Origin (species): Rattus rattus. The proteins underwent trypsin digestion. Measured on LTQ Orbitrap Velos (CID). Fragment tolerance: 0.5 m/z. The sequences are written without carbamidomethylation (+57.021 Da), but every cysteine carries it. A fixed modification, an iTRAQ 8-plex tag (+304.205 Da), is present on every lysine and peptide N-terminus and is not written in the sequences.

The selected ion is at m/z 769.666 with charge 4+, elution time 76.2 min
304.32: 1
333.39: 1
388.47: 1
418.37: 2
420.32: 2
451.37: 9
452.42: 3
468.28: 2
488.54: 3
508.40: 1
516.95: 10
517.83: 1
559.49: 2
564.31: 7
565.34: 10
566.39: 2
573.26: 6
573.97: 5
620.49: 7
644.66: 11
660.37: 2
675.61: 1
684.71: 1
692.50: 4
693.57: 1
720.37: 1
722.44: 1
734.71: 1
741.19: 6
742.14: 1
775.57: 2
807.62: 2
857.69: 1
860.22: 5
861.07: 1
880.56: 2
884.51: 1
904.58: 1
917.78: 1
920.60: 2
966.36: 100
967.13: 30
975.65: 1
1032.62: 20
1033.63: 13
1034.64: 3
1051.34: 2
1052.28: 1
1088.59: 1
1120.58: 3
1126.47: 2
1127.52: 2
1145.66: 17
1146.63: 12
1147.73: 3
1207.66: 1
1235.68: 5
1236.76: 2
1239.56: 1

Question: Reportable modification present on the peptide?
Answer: Yes. To report: oxidation on M2 and oxidation on M14.

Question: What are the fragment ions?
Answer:
mz,ion
451.37,y1
564.31,y2
692.50,y3
860.22,y12²⁺
966.36,y14²⁺
565.34,b2
1032.62,b7
516.95,b7²⁺
1145.66,b8
452.42,y1 iso1
566.39,b2 iso1
693.57,y3 iso1
1033.63,b7 iso1
1146.63,b8 iso1

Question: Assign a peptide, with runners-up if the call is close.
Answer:
  LM[Oxidation]PLEAGIPDPPNM[Oxidation]SEELIQLK: 99%